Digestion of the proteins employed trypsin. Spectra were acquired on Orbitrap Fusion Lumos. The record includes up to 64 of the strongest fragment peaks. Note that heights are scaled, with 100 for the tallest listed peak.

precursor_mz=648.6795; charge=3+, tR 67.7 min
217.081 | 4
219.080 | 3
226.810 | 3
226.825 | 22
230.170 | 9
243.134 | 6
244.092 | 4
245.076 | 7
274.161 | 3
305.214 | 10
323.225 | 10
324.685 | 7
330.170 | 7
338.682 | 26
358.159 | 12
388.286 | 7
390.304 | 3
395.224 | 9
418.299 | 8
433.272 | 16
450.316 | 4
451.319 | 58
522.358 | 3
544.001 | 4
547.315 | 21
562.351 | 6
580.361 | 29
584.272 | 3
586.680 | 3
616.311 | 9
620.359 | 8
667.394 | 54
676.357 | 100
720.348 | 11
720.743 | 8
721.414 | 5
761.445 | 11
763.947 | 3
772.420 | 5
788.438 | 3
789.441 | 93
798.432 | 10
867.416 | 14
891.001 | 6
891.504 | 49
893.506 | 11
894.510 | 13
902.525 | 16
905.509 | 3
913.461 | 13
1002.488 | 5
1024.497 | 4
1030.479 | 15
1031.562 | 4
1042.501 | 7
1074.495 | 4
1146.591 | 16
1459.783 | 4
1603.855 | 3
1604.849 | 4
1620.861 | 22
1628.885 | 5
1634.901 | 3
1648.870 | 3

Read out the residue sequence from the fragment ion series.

Precursor m/z 648.6795 at 3+ works out to 1943.017 Da neutral mass.

y ladder as read from the C-terminus, with water plus a proton (19.018) as the base:
y1 451.319: +432.301 = K(+304.21)
y2 580.361: +129.042 = E
y3 667.394: +87.033 = S
y4 798.432: +131.038 = M
y5 913.461: +115.029 = D
y6 1042.501: +129.040 = E
From the final y ion to the whole peptide (MH+): 901.52 = an open gap

From the N-terminus, the b series, with one proton (1.007) as its origin:
b1 433.272: +432.265 = Q with the terminal +304.21
b2 547.315: +114.043 = N
b3 676.357: +129.042 = E
b4 789.441: +113.084 = L/I
b5 902.525: +113.084 = L/I
b6 1031.562: +129.037 = E
b7 1146.591: +115.029 = D

The peptide in the match is [TMTpro]-QNELIEDMSEK[TMTpro], at 1943.017 Da by calculation. Caveat: nothing in these steps tells L from I.

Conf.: 99%
Annotation:
b3	676.357
b4	789.441
y1	451.319
y3	667.394
y2	580.361
b2	547.315
b5	902.525
b7	1146.591
b1	433.272
y5	913.461
int IED	358.159
a4	761.445
y4	798.432
cleaved tag	305.214
y6	1042.501
int ED	245.076
y2-H2O	562.351
int EL	243.134
b4-NH3	772.420
int NE	244.092
int SE	217.081
b6	1031.562
y6-H2O	1024.497
int MS	219.080